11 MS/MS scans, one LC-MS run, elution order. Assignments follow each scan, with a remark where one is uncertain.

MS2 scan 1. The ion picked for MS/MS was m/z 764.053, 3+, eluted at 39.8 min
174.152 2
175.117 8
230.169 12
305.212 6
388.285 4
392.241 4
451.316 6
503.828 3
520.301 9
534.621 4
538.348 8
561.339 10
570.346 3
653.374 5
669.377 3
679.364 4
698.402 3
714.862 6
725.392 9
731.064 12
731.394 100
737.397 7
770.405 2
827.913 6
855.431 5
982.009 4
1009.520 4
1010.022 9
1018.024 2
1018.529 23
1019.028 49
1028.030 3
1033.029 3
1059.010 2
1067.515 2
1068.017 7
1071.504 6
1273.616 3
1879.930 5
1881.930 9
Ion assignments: 451.316 (y1 +K[TMTpro]), 538.348 (y2 +S), 653.374 (y3 +D), 855.431 (y5 +SD), 1071.504 (y7 +SE), 503.828 (b4-H3PO4++), 561.339 (b5-H3PO4++), 669.377 (b7-H3PO4++), 770.405 (b9-H3PO4++), 827.913 (b10-H3PO4++), 731.394 (parent-H3PO4+++), 305.212 (whole tag)
Ranked matches:
1. [TMTpro]-K[TMTpro]SLS[Phospho]DSESDDSK[TMTpro] (prob. 70%)
2. [TMTpro]-K[TMTpro]S[Phospho]LSDSESDDSK[TMTpro] (prob. 30%)
The fragments leave the site open.

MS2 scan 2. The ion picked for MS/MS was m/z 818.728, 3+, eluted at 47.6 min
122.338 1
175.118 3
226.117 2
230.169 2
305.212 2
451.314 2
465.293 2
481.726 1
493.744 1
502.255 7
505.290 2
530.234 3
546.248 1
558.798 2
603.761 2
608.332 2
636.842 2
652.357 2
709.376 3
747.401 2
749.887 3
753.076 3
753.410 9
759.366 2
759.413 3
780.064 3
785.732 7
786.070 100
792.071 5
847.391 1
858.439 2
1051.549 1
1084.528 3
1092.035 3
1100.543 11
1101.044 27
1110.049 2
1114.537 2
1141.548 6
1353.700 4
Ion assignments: 175.118 (y1 +R), 759.366 (y8), 858.439 (y9 +V), 1084.528 (y11 +PE), 1141.548 (y12 +G), 1353.700 (y14 +LV), 502.255 (b7-H3PO4++), 558.798 (b8-H3PO4++), 608.332 (b9-H3PO4++), 636.842 (b10-H3PO4++), 749.887 (b12-H3PO4++), 786.070 (parent-H3PO4+++), 226.117 (int PQ), 305.212 (whole tag)
Ranked matches:
1. [TMTpro]-S[Phospho]AASREDLVGPEVGASPQSGR (prob. 55%)
2. [TMTpro]-SAAS[Phospho]REDLVGPEVGASPQSGR (prob. 30%)
The fragments leave the site open.

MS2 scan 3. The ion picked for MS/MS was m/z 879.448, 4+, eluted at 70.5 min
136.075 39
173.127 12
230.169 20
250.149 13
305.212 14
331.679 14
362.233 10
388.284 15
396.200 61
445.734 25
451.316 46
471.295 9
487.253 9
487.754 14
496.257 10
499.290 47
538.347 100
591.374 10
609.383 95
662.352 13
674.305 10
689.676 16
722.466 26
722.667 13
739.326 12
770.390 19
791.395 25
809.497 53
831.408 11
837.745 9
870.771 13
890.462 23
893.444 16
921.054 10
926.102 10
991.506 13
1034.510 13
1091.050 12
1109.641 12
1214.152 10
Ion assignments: 451.316 (y1 +K[TMTpro]), 538.347 (y2 +S), 609.383 (y3 +A), 722.466 (y4 +L), 809.497 (y5 +S), 1109.641 (y9), 362.233 (b1 +[TMTpro]-G), 499.290 (b2 +H), 250.149 (b2++), 662.352 (b3 +Y), 331.679 (b3++), 791.395 (b4 +E), 396.200 (b4++), 890.462 (b5 +V), 445.734 (b5++), 991.506 (b6 +T), 496.257 (b6++), 591.374 (y3-H2O), 487.253 (b6-H2O++), 674.305 (b10-H3PO4++), 471.295 (a2), 136.075 (imm Y), 305.212 (whole tag)
Ranked matches:
1. [TMTpro]-GHYEVTGS[Phospho]DDETGK[TMTpro]LQGSGVSLASK[TMTpro] (prob. 95%)
Theoretical neutral mass: 3513.7810 Da

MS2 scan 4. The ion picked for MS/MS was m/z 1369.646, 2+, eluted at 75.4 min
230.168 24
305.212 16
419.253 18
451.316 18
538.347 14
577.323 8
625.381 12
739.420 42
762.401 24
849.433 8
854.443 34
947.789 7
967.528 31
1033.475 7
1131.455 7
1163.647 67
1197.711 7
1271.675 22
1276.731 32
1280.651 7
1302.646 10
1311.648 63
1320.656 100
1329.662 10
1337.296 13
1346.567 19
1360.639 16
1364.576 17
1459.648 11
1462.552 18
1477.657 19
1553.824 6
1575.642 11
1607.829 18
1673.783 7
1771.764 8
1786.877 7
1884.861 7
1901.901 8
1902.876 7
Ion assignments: 451.316 (y1 +K[TMTpro]), 538.347 (y2 +S), 625.381 (y3 +S), 739.420 (y4 +N), 854.443 (y5 +D), 967.528 (y6 +L), 1163.647 (y8 +PV), 1276.731 (y9 +L), 1607.829 (y12 +SED), 419.253 (b1 +[TMTpro]-N), 577.323 (b3 +GT), 762.401 (b5 +GQ), 849.433 (b6 +S), 1131.455 (b8 +S[Phospho]D), 1462.552 (b11 +SED), 1575.642 (b12 +L), 1771.764 (b14 +PV), 1033.475 (b8-H3PO4), 1364.576 (b11-H3PO4), 1477.657 (b12-H3PO4), 1673.783 (b14-H3PO4), 1786.877 (b15-H3PO4), 1901.901 (b16-H3PO4), 1320.656 (parent-H3PO4++), 1360.639 (parent-H2O++), 305.212 (whole tag)
Ranked matches:
1. [TMTpro]-NGTGQSS[Phospho]DSEDLPVLDNSSK[TMTpro] (prob. 90%)
2. [TMTpro]-NGTGQS[Phospho]SDSEDLPVLDNSSK[TMTpro] (prob. 5%)
The fragments leave the site open.
Theoretical neutral mass: 2737.2941 Da

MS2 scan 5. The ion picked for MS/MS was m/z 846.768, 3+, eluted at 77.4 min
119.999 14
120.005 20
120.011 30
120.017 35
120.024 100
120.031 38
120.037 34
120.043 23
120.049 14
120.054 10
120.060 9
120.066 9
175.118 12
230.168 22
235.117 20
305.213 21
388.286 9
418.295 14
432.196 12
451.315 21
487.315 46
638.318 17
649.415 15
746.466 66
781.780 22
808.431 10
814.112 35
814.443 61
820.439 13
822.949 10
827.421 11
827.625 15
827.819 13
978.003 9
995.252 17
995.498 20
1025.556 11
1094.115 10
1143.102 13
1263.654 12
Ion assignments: 451.315 (y1 +K[TMTpro]), 649.415 (y3 +PT), 746.466 (y4 +P), 638.318 (y8++), 418.295 (b1 +[TMTpro]-L), 1263.654 (b10), 487.315 (b2-H3PO4), 995.498 (b17-H3PO4++), 814.112 (parent-H3PO4+++), 305.213 (whole tag), 814.443 (parent-H3PO4+++ isotope)
Ranked matches:
1. [TMTpro]-LS[Phospho]PPVASGGIPHQS[Phospho]PPTK[TMTpro] (prob. 90%)
Theoretical neutral mass: 2537.2941 Da

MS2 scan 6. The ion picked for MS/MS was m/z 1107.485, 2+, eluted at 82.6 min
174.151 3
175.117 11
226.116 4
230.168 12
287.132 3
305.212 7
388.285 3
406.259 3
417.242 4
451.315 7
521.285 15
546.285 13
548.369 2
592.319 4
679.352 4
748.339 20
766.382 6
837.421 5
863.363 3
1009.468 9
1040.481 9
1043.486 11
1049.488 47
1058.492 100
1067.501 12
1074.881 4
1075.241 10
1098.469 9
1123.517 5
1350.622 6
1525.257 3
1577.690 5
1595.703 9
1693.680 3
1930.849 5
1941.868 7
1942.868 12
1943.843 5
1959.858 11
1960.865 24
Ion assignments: 175.117 (y1 +R), 417.242 (y3 +LE), 546.285 (y4 +E), 748.339 (y6 +SD), 863.363 (y7 +D), 1123.517 (y9 +FL), 1693.680 (y15), 406.259 (b1 +[TMTpro]-T), 521.285 (b2 +D), 592.319 (b3 +A), 679.352 (b4 +S), 766.382 (b5 +S), 837.421 (b6 +A), 287.132 (y2-NH3), 1595.703 (y15-H3PO4), 1941.868 (b16-H3PO4), 1058.492 (parent-H3PO4++), 1098.469 (parent-H2O++), 305.212 (whole tag), 1942.868 (b16-H3PO4 isotope)
Ranked matches:
1. [TMTpro]-TDASSASS[Phospho]FLDSDELER (prob. 60%)
2. [TMTpro]-TDASSAS[Phospho]SFLDSDELER (prob. 40%)
The fragments leave the site open.

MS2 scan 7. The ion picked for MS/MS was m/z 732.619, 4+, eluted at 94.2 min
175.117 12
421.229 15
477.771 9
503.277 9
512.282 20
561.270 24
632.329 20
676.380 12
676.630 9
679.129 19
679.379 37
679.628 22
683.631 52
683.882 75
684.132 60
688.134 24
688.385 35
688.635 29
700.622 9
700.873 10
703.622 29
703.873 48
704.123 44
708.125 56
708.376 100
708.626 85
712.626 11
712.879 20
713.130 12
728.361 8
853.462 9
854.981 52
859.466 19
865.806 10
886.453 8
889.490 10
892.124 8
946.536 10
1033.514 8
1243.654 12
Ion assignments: 175.117 (y1 +R), 632.329 (y6), 1033.514 (y10), 1243.654 (y12 +PL), 854.981 (y16++), 728.361 (b16+++), 889.490 (y17-H3PO4++), 421.229 (b5-H3PO4++), 477.771 (b6-H3PO4++), 561.270 (b7-H3PO4++), 708.125 (parent-H3PO4++++), 708.376 (parent-H3PO4++++ isotope), 708.626 (parent-H3PO4++++ 2nd isotope)
Ranked matches:
1. [TMTpro]-S[Phospho]RHSSIS[Phospho]PVRLPLNSSLGAELSR (prob. 60%)
2. [TMTpro]-SRHSS[Phospho]IS[Phospho]PVRLPLNSSLGAELSR (prob. 15%)
3. [TMTpro]-SRHS[Phospho]SIS[Phospho]PVRLPLNSSLGAELSR (prob. 10%)
The fragments leave the site open.

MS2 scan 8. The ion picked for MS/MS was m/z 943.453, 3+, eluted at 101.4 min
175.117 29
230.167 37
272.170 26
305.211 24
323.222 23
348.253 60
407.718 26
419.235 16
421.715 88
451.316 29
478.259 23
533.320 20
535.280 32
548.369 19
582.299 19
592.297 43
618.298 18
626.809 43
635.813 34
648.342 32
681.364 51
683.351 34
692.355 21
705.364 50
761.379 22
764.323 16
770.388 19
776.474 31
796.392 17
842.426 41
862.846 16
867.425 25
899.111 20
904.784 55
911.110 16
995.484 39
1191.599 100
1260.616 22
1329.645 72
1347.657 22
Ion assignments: 175.117 (y1 +R), 272.170 (y2 +P), 419.235 (y3 +F), 582.299 (y4 +Y), 681.364 (y5 +V), 796.392 (y6 +D), 867.425 (y7 +A), 995.484 (y8 +Q), 1191.599 (y10 +PV), 533.320 (b2 +[TMTpro]-LD), 648.342 (b3 +D), 705.364 (b4 +G), 842.426 (b5 +H), 421.715 (b5++), 478.259 (b6++ +L), 535.280 (b7++ +N), 592.297 (b8++ +N), 635.813 (b9++ +S), 692.355 (b10++ +L), 1260.616 (y11-H3PO4), 1347.657 (y12-H3PO4), 626.809 (b9-H2O++), 683.351 (b10-H2O++), 770.388 (b12-H3PO4++), 305.211 (whole tag)
Ranked matches:
1. [TMTpro]-LDDGHLNNSLSS[Phospho]PVQADVYFPR (prob. 95%)
Theoretical neutral mass: 2827.3503 Da

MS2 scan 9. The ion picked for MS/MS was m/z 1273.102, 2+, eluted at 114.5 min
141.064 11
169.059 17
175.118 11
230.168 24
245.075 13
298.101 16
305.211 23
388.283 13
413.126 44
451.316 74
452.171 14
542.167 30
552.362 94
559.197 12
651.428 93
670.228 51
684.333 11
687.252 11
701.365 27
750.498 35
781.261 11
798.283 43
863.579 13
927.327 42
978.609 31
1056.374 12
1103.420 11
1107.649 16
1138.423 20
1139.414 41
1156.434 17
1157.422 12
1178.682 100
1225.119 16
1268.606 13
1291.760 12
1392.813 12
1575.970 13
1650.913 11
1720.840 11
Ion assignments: 451.316 (y1 +K[TMTpro]), 552.362 (y2 +T), 651.428 (y3 +V), 750.498 (y4 +V), 863.579 (y5 +L), 978.609 (y6 +D), 1107.649 (y7 +E), 1178.682 (y8 +A), 1291.760 (y9 +I), 1392.813 (y10 +T), 169.059 (b2-H3PO4), 298.101 (b3-H3PO4), 413.126 (b4-H3PO4), 542.167 (b5-H3PO4), 670.228 (b6-H3PO4), 798.283 (b7-H3PO4), 927.327 (b8-H3PO4), 1156.434 (b10-H3PO4), 245.075 (int ED), 305.211 (whole tag)
Ranked matches:
1. [Acetyl]-S[Phospho]GEDEQQEQTIAEDLVVTK[TMTpro] (prob. 90%)
Theoretical neutral mass: 2544.1805 Da

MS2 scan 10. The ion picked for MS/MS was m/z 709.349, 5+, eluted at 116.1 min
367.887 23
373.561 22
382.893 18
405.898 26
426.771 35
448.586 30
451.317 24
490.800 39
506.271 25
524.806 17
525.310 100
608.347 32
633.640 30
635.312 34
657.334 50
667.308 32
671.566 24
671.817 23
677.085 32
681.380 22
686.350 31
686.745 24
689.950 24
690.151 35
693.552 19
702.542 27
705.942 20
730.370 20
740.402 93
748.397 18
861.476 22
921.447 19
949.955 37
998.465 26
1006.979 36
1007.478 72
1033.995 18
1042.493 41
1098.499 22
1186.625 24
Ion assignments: 506.271 (y4), 635.312 (y5 +E), 748.397 (y6 +L), 861.476 (y7 +I), 740.402 (y12++), 921.447 (y15++ +C[Carbamidomethyl]SD), 949.955 (y16++ +G), 633.640 (y16+++), 1006.979 (y17++ +N), 1042.493 (y18++ +A), 426.771 (b2++ +[TMTpro]-DK[TMTpro]), 490.800 (b3++ +Q), 730.370 (b7++), 998.465 (y17-NH3++), 525.310 (b4-H3PO4++), 657.334 (b6-H2O++), 681.380 (b7-H3PO4++), 705.942 (parent-NH3^5), 1007.478 (y17++ isotope)
Ranked matches:
1. [TMTpro]-DK[TMTpro]QS[Phospho]PSQANGC[Carbamidomethyl]SDHRPIDILEMLSR (prob. 95%)
Theoretical neutral mass: 3541.7304 Da

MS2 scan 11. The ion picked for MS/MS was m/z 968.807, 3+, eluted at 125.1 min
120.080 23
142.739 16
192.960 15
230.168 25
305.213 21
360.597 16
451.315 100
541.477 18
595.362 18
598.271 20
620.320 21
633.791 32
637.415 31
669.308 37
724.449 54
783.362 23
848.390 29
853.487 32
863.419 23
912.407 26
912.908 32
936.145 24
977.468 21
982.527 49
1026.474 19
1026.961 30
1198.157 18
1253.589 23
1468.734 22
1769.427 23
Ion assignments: 451.315 (y1 +K[TMTpro]), 637.415 (y3 +SV), 724.449 (y4 +S), 853.487 (y5 +E), 982.527 (y6 +E), 1468.734 (y10), 598.271 (b7++), 633.791 (b8++ +A), 669.308 (b9++ +A), 783.362 (b11++ +VE), 912.407 (b13++ +EE), 1026.474 (b15++ +VE), 620.320 (b9-H3PO4++), 863.419 (b13-H3PO4++), 977.468 (b15-H3PO4++), 936.145 (parent-H3PO4+++), 305.213 (whole tag), 912.908 (b13++ isotope)
Ranked matches:
1. [TMTpro]-RGSM[Oxidation]S[Phospho]YLAAVEEEVEESSVK[TMTpro] (prob. 50%)
2. [TMTpro]-RGS[Phospho]M[Oxidation]SYLAAVEEEVEESSVK[TMTpro] (prob. 45%)
The fragments leave the site open.

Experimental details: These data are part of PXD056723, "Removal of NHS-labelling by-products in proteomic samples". Species in the dataset: Homo sapiens and Bos taurus. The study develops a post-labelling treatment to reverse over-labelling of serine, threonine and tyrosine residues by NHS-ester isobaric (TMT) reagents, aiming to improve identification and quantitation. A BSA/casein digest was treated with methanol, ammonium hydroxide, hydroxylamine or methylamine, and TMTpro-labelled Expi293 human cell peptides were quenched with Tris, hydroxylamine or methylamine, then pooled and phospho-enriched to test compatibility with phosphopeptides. Sample details: strain: Expi293; material: cell line tryptic peptides; treatment: pooled quench conditions; extract: phosphopeptide enriched (Zr IMAC); pooled channels: Tris, hydroxylamine, methylamine quench. The proteins underwent trypsin digestion. Spectra from Orbitrap Ascend, fragmentation method HCD.